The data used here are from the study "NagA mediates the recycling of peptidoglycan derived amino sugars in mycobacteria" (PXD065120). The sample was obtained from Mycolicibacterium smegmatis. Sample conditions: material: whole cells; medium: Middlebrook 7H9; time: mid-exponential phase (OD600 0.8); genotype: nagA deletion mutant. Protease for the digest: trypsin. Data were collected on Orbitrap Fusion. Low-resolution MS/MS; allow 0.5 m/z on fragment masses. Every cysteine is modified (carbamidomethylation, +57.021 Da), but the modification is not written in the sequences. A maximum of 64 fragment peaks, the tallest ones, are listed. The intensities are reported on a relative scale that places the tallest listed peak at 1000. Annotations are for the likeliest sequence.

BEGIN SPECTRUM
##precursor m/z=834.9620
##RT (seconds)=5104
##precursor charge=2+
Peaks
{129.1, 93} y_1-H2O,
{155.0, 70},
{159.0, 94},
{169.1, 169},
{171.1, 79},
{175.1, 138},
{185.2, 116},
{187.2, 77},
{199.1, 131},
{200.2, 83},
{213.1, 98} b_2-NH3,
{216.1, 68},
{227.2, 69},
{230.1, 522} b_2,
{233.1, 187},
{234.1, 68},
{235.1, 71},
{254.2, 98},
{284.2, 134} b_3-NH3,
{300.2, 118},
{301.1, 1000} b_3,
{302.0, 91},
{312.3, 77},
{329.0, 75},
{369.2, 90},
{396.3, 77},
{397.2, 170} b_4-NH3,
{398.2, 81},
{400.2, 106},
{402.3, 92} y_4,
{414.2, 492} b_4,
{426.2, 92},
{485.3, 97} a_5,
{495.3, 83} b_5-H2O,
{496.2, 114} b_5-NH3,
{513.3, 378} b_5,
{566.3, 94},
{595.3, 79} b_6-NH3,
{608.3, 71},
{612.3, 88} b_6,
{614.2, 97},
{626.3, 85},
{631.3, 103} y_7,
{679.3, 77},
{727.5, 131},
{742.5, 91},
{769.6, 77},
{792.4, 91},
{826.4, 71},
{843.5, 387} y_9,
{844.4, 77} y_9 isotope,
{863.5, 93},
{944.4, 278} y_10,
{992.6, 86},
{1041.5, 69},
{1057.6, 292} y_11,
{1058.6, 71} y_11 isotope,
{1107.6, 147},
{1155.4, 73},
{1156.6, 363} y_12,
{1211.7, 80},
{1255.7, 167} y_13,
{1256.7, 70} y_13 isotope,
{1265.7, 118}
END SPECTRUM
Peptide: DNALVVLTPDASAAIAK (confidence 99%)
Modified residues: none
Molecular formula: C73H125N19O25
Calculated mass: 1667.9094 Da
Precursor error: +0.0 ppm
Explained intensity: 58%
Backbone bonds with an ion: 9 of 16
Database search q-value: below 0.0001
Source protein: Histidine ammonia-lyase (hutH, A0QRN7)
Location: 24-40
Taxon: Mycolicibacterium smegmatis
Observed mass: 1667.909 Da
Residues the ladder does not order: D1-N2, P9-D10, A11-A13, A14-K17